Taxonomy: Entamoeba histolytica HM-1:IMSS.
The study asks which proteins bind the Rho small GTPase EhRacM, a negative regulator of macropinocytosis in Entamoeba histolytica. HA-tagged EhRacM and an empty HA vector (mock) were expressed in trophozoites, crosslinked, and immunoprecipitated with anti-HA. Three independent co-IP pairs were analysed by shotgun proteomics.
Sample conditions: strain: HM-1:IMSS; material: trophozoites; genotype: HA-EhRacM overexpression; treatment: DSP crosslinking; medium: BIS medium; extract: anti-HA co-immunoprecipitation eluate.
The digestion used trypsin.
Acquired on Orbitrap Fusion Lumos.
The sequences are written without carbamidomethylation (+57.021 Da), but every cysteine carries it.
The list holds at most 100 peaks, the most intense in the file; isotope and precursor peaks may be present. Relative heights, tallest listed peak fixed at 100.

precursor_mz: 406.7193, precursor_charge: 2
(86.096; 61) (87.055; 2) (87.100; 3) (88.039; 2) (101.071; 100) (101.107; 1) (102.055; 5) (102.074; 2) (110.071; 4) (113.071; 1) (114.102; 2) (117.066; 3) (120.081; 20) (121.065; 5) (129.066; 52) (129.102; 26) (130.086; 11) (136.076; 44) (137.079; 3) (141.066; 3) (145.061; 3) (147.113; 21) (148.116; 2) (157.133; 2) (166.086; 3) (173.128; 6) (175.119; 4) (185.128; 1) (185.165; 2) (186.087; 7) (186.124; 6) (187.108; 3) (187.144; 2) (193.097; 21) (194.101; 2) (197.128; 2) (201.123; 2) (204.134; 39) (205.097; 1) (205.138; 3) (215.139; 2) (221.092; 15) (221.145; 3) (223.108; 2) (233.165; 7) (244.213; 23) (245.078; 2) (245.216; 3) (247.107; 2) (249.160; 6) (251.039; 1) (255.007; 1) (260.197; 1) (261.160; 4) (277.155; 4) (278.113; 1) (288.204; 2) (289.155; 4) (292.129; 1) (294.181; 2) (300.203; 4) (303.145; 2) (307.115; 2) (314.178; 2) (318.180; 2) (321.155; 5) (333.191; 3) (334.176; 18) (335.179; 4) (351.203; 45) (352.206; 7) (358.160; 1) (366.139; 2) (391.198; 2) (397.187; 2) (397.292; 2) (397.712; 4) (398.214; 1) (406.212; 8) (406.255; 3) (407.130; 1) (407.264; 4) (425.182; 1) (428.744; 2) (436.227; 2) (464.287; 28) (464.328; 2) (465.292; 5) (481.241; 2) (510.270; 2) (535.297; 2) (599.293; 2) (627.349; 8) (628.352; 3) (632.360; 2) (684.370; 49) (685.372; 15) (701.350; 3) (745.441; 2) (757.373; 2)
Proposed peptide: GAGYLFGK [0.99]
Matched intensity: 81% | Backbone bonds with an ion: 6 of 7 | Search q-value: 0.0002
Marked peaks:
86.096  L/I immonium
87.100  L/I immonium isotope
101.071  a2
101.107  K immonium
102.074  a2 isotope
120.081  F immonium
129.066  b2
129.102  y1-H2O
130.086  y1-NH3
136.076  Y immonium
137.079  Y immonium isotope
147.113  y1
148.116  y1 isotope
186.087  b3
186.124  y2-H2O
187.108  y2-NH3
193.097  internal GY-CO
194.101  internal GY-CO isotope
204.134  y2
205.097  internal FG
205.138  y2 isotope
221.092  internal GY
233.165  internal LF-CO
249.160  internal YL-CO
261.160  internal LF
277.155  internal YL
292.129  internal AGY
314.178  y5++
318.180  internal LFG
333.191  y3-H2O
334.176  y3-NH3
335.179  y3-NH3 isotope
351.203  y3
352.206  y3 isotope
397.712  parent-H2O++
398.214  parent-H2O++ isotope
464.287  y4
465.292  y4 isotope
481.241  internal GYLF
627.349  y5
628.352  y5 isotope
684.370  y6
685.372  y6 isotope